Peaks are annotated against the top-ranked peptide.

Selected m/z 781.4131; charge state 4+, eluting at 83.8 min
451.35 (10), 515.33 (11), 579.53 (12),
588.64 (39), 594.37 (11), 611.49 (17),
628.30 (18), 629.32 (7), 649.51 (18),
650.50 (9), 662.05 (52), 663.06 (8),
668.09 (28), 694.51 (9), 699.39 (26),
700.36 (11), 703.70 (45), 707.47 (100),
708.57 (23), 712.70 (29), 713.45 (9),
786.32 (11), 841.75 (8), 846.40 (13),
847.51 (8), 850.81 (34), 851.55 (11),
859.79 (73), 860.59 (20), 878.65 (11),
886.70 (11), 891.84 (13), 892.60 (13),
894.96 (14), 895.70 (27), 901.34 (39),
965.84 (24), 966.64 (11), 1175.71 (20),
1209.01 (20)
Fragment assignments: 451.35 [y1+], 588.64 [y8++], 594.37 [b3+], 611.49 [b10++], 649.51 [y3+], 650.50 [y3+ iso1], 662.05 [y9++], 668.09 [b11++], 694.51 [b12-H2O++], 703.70 [b12++], 707.47 [b4+], 708.57 [b4+ iso1], 712.70 [y10++], 841.75 [b14-H2O++], 850.81 [b14++], 859.79 [y12++], 878.65 [y5+], 894.96 [y13++], 901.34 [b15++], 1175.71 [y8+], 1209.01 [y20++]
Sequence: [iTRAQ8plex]-AM[Oxidation]ALPSSGEGLAFFTFPSIDNPTK[iTRAQ8plex] (confidence 0.99)
PTMs: an iTRAQ 8-plex tag on the N-terminus, oxidation on M2 and an iTRAQ 8-plex tag on K24
Monoisotopic mass: 3121.6255 Da
Precursor error: -0.7 ppm
Bonds covered: 11 of 23
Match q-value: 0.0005
Protein match: Heme oxygenase 1 (Hmox1, P06762)
Protein positions: 154-177

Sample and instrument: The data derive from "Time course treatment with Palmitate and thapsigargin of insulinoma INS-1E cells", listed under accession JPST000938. Taxonomy: Rattus rattus. Conditions of this sample: material: INS-1E insulinoma cells; strain: INS-1E. Cleaved with trypsin. Recorded with CID fragmentation (instrument: LTQ Orbitrap Velos). Fragment m/z values are accurate only to about 0.5.